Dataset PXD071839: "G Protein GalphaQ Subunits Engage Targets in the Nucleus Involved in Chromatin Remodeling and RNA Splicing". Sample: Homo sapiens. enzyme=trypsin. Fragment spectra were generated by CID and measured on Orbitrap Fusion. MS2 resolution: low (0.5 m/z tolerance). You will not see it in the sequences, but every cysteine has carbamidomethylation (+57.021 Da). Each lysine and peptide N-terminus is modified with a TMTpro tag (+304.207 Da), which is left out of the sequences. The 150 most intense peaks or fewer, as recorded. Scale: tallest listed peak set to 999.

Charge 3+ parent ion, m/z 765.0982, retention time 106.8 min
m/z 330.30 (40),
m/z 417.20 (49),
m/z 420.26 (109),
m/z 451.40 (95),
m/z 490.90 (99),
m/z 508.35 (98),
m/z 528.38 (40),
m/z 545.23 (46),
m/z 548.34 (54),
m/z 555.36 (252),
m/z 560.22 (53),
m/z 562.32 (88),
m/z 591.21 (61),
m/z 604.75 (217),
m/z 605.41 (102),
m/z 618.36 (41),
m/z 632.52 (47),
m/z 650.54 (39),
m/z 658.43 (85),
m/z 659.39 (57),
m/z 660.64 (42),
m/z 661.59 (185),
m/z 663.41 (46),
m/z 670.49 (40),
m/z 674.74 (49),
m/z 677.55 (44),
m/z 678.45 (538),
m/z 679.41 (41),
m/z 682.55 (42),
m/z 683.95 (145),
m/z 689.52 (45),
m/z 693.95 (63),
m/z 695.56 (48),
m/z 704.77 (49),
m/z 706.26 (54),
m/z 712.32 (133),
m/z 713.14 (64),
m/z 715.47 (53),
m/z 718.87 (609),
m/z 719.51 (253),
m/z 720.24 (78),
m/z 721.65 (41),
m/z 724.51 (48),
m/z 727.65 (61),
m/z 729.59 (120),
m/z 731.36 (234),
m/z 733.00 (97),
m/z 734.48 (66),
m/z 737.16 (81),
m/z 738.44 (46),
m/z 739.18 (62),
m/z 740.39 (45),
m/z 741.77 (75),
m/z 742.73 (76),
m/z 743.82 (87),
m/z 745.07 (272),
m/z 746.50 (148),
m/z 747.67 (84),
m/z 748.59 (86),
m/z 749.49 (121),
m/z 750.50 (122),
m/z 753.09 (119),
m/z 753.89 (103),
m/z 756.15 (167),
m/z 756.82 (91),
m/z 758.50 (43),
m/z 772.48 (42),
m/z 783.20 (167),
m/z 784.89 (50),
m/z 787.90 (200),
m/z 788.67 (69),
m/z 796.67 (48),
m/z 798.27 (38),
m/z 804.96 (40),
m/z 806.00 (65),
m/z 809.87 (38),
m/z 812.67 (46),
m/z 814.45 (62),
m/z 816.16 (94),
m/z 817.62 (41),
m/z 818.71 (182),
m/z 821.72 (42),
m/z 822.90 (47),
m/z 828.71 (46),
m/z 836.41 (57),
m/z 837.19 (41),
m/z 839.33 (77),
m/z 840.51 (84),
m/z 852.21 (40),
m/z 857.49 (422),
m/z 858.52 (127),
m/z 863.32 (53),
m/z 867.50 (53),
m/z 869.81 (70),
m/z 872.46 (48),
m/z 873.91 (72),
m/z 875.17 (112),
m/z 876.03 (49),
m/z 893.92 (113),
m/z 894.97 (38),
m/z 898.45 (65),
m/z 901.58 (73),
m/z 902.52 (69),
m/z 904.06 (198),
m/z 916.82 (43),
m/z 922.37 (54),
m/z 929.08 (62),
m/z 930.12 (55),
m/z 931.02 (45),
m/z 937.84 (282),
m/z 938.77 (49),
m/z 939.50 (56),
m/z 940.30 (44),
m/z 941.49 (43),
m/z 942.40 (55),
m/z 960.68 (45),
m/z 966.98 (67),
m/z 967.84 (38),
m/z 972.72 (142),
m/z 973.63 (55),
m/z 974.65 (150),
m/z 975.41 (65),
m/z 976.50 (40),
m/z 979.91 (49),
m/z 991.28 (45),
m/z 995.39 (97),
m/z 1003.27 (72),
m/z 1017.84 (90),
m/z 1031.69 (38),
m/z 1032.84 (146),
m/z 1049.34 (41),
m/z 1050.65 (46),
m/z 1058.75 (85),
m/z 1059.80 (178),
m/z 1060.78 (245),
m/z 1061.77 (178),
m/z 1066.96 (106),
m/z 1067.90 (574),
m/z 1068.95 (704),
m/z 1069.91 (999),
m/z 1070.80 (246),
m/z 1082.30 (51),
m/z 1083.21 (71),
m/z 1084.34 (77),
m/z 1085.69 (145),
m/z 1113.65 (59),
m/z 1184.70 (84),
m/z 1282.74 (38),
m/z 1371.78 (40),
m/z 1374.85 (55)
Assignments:
ion	m/z
y3 +QNR	417.20
y4 +Q	545.23
y5 +L	658.43
y6 +A	729.59
y7 +Q	857.49
y9 +LD	1085.69
y10 +V	1184.70
y13(2+) +KQE	937.84
b1 +D	420.26
b3(2+) +KQ	490.90
b4(2+) +E	555.36
b6(2+) +VL	661.59
b7(2+) +D	718.87
b8(2+) +Q	783.20
b9(2+) +A	818.71
b10(2+) +L	875.17
y6-17 or y12-18(2+)	712.32
y7 isotope	858.52
Sequences that fit:
1. DKQEVLDQALQQNR	confident, 99%
Modifications: only the fixed ones
Chemical formula: C85[13C]14H167N25[15N]4O32
Calculated monoisotopic mass: 2292.2683 Da
Intensity explained: 20%
Backbone bonds with an ion: 10 of 13
Source protein: Centrosomal protein of 89 kDa (CEP89, Q96ST8)
Species: Homo sapiens
Order not fixed by the main ion series: K2-Q3, Q12-R14